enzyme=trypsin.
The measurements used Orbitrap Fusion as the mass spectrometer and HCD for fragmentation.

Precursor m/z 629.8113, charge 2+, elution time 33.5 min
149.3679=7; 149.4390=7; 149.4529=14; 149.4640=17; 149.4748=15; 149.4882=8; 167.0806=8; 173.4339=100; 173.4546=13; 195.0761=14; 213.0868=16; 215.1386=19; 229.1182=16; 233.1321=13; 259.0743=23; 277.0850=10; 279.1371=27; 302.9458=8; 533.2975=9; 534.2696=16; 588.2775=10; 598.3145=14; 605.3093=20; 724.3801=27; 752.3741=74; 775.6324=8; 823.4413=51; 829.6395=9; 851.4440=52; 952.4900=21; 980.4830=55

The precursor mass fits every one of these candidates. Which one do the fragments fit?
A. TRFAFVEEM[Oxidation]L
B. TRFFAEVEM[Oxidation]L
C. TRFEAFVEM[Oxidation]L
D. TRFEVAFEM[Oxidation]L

The answer is TRFEAFVEM[Oxidation]L, option C. For the b and y ions, the match counts are 3 for A, 4 for B, 6 for C and 4 for D.

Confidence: almost certain, 99%
Assigned peaks: [(215.1386, "y2-CH4SO"), (279.1371, "y2"), (534.2696, "b4"), (588.2775, "b5-NH3"), (605.3093, "b5"), (724.3801, "a6"), (752.3741, "b6"), (851.4440, "b7"), (952.4900, "a8"), (980.4830, "b8")]